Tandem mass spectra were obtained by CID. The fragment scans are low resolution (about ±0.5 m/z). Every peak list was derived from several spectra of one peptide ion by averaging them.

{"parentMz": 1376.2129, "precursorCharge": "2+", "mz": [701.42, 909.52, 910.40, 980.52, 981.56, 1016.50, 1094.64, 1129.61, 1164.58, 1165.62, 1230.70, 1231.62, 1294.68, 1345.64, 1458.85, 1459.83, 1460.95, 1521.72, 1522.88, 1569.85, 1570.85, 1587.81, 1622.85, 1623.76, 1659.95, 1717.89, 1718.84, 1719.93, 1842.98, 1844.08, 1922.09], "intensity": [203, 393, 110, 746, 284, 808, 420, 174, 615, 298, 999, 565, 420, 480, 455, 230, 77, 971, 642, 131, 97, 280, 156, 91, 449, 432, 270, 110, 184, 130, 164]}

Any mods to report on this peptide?
Yes, an iTRAQ 8-plex tag on the N-terminus and an iTRAQ 8-plex tag on K19.

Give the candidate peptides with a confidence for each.
(itraq8)-QAFEEAIAELDTLGEESYK(itraq8) [0.99]

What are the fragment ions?
701.42 (y3); 909.52 (b5); 910.40 (b5 13C); 980.52 (b6); 981.56 (b6 13C); 1016.50 (y6); 1129.61 (y7); 1164.58 (b8); 1165.62 (b8 13C); 1230.70 (y8); 1231.62 (y8 13C); 1345.64 (y9); 1458.85 (y10); 1459.83 (y10 13C); 1521.72 (b11); 1522.88 (b11 13C); 1569.85 (y11-H2O); 1570.85 (y11-H2O 13C); 1587.81 (y11); 1622.85 (b12); 1623.76 (b12 13C); 1717.89 (b13-H2O); 1718.84 (b13-H2O 13C); 1842.98 (y14); 1844.08 (y14 13C); 1922.09 (b15)

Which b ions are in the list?
b5, b6, b8, b11, b12 and b15.

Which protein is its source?
14-3-3-like protein G-BOX factor 14 lambda (GRF6, P48349), residues 203 to 221; it is shared, with other genes numbering 1.

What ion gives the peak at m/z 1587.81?
m/z 1587.81 is labelled y11, which refers to the last 11 residues (ELDTLGEESYK), charge 1+.

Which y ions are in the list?
y3, y6, y7, y8, y9, y10, y11 and y14.